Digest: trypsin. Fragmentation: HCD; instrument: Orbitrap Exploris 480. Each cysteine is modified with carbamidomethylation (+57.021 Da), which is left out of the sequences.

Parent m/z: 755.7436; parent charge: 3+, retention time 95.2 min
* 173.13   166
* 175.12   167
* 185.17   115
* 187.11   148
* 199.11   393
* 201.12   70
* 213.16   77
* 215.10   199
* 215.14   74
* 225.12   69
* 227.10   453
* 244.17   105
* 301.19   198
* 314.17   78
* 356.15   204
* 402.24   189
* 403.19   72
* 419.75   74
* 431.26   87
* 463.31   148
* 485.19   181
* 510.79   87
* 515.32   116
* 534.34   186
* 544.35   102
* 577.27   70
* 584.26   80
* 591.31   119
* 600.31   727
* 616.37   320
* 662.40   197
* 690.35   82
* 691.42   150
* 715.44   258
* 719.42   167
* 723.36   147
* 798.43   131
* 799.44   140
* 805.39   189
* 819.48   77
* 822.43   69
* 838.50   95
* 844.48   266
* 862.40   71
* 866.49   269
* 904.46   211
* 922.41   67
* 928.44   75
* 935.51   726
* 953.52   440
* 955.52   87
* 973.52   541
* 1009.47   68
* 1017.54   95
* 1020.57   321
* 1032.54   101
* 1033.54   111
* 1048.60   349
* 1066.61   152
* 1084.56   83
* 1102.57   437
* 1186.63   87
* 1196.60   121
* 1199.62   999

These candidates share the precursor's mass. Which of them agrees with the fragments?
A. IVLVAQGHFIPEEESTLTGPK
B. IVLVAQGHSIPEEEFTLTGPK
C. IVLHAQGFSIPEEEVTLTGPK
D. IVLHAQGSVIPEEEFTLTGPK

C: IVLHAQGFSIPEEEVTLTGPK.

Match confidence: firm, 99%
Fragment assignments: 173.13 [internal-SI-CO], 185.17 [a2+], 199.11 [internal-PE-CO], 201.12 [internal-SI], 213.16 [b2+], 215.14 [internal-TL], 227.10 [internal-PE], 244.17 [y2+], 301.19 [y3+], 356.15 [internal-PEE], 402.24 [y4+], 463.31 [b4+], 485.19 [internal-PEEE], 515.32 [y5+], 534.34 [b5+], 584.26 [internal-PEEEV], 591.31 [y11-H2O++], 600.31 [y11++], 616.37 [y6+], 662.40 [b6+], 691.42 [a7+], 715.44 [y7+], 719.42 [b7+], 838.50 [a8+], 844.48 [y8+], 866.49 [b8+], 935.51 [b9-H2O+], 953.52 [b9+], 955.52 [y9-H2O+], 973.52 [y9+], 1048.60 [b10-H2O+], 1066.61 [b10+], 1084.56 [y10-H2O+], 1102.57 [y10+], 1199.62 [y11+]